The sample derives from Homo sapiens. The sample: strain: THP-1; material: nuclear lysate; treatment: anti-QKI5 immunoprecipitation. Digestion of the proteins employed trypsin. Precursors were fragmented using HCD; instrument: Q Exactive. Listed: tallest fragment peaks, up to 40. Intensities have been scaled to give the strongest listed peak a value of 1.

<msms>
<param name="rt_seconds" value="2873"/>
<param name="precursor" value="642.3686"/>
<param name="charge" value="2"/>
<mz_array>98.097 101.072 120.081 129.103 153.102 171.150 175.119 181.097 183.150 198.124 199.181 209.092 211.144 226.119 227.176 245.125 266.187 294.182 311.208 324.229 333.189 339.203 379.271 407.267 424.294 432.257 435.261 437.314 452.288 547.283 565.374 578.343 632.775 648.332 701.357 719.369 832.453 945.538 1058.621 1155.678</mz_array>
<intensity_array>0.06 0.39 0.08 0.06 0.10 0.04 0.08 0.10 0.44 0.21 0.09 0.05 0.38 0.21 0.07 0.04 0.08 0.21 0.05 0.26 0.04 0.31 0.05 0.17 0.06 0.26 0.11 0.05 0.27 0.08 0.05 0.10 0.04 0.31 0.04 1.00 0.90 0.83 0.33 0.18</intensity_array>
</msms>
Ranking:
* [Carbamidomethyl]-APILIATDVASR | more likely than not, 80%
* another sequence or form | less likely, 20%
Measured neutral mass: 1282.723 Da
Peak labels: 175.119: y1 +R; 333.189: y3 +AS; 432.257: y4 +V; 547.283: y5 +D; 648.332: y6 +T; 719.369: y7 +A; 832.453: y8 +I; 945.538: y9 +L; 1058.621: y10 +I; 1155.678: y11 +P; 578.343: y11++; 226.119: b2 +[Carbamidomethyl]-AP; 339.203: b3 +I; 452.288: b4 +L; 565.374: b5 +I; 245.125: y2-NH3; 701.357: y7-H2O; 101.072: a1; 198.124: a2; 311.208: a3; 424.294: a4; 183.150: int(PI-CO); 199.181: int(IL-CO); 211.144: int(PI); 227.176: int(IL); 324.229: int(PIL); 437.314: int(PILI)